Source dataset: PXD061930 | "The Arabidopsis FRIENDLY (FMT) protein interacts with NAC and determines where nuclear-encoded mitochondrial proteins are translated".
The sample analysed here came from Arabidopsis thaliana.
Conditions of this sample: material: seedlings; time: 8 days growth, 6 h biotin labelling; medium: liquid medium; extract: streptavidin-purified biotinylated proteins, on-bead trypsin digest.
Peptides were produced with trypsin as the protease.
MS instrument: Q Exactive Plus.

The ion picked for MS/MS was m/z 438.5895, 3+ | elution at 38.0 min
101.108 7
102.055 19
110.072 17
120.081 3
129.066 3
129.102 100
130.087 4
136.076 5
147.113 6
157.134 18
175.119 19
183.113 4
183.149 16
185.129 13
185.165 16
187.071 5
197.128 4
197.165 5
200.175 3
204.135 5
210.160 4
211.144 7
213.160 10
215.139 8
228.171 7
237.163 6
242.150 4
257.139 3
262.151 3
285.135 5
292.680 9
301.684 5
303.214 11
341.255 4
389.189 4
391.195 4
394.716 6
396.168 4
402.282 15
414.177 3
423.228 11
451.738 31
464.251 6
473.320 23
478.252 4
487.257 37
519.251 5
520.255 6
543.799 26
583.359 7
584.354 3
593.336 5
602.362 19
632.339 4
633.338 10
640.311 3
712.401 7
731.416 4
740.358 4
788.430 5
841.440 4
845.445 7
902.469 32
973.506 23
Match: KVLAGGGEEAVKR (confidence 0.99)
PTMs: none | Precursor mass error: +0.3 ppm | Bond coverage: 12 of 12
Matched peaks: {"a1": 101.108, "immonium E": 102.055, "internal AG": 129.066, "internal LA-CO": 157.134, "y1": 175.119, "internal LA": 185.129, "internal VL-CO": 185.165, "internal GE": 187.071, "a2": 200.175, "b2-H2O": 210.160, "b2-NH3": 211.144, "internal VL": 213.160, "b2": 228.171, "y4 2+": 237.163, "internal LAG": 242.150, "y5-H2O 2+": 292.680, "y5 2+": 301.684, "y2": 303.214, "b3": 341.255, "y7 2+": 394.716, "y3": 402.282, "y8 2+": 423.228, "y9 2+": 451.738, "y4": 473.320, "y10-H2O 2+": 478.252, "y10 2+": 487.257, "y11 2+": 543.799, "b7": 583.359, "y5-H2O": 584.354, "y12 2+": 593.336, "y5": 602.362, "b8": 712.401, "y7": 788.430, "b9": 841.440, "y8": 845.445, "y9": 902.469, "y10": 973.506}